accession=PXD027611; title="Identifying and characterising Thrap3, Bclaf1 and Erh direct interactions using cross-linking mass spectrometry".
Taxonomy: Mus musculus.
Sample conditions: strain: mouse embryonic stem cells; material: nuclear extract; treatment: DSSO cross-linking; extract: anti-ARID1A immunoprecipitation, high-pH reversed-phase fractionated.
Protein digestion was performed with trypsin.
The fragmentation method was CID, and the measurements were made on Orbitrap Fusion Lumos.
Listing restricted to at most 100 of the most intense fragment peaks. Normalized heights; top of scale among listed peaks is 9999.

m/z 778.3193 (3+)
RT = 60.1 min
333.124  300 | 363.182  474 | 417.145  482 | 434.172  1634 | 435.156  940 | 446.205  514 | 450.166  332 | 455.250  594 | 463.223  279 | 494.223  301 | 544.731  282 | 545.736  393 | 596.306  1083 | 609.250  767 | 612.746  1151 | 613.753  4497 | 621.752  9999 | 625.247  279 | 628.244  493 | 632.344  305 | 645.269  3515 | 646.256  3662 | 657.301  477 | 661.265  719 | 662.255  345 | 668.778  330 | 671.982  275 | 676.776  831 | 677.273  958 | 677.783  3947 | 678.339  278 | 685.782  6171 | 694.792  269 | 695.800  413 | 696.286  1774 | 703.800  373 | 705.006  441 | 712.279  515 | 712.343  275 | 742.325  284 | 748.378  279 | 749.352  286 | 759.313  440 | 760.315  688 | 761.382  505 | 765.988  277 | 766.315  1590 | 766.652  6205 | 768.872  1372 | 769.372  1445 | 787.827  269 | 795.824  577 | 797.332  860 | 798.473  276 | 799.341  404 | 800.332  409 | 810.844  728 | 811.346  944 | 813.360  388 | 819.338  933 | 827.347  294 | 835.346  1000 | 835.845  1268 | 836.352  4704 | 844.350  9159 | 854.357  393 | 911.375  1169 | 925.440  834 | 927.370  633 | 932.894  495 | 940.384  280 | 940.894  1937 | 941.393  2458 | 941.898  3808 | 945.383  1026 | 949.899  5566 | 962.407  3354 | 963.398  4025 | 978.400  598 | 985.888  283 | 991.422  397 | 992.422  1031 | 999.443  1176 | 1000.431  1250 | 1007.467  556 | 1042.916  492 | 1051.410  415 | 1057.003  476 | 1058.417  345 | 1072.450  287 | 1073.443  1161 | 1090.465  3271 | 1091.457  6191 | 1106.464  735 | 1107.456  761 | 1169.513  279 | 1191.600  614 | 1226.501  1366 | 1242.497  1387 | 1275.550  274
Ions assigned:
ion	m/z
y3	363.182
y4	494.223
y5	609.250
y6	696.286
y7	797.332
y8	911.375
y9	1058.417
y11	1242.497
y11 2+	621.752
y12 2+	685.782
y14 2+	795.824
y15 2+	844.350
y17 2+	949.899
y18 2+	1000.431
b3	333.124
b4	434.172
b6	645.269
b7	742.325
b8	799.341
b9	962.407
b10	1090.465
y11-H2O 2+	612.746
y12-H2O 2+	676.776
y12-NH3 2+	677.273
y15-H2O 2+	835.346
y15-NH3 2+	835.845
y17-H2O 2+	940.894
y17-NH3 2+	941.393
y18-H2O 2+	991.422
b4-NH3	417.145
b6-NH3	628.244
b9-NH3	945.383
b10-H2O	1072.450
b10-NH3	1073.443
b11-H2O	1169.513
internal-TSDM	435.156
internal-PGYQ	446.205
internal-SM(ox)NT	450.166
internal-PNPGYQ	657.301
y15-NH3 2+ isotope	836.352
y17-NH3 2+ isotope	941.898
Putative peptide: NSMTPNPGYQPSM(ox)NTSDMMGR picked at isotope +1 0.65; or N(deam)SMTPNPGYQPSM(ox)NTSDMMGR 0.20
Either deamidation, or the instrument picked a heavier isotope.
Protein: AT-rich interactive domain-containing protein 1A (Arid1a, A2BH40)
Position in protein: 1204-1224
Organism: Mus musculus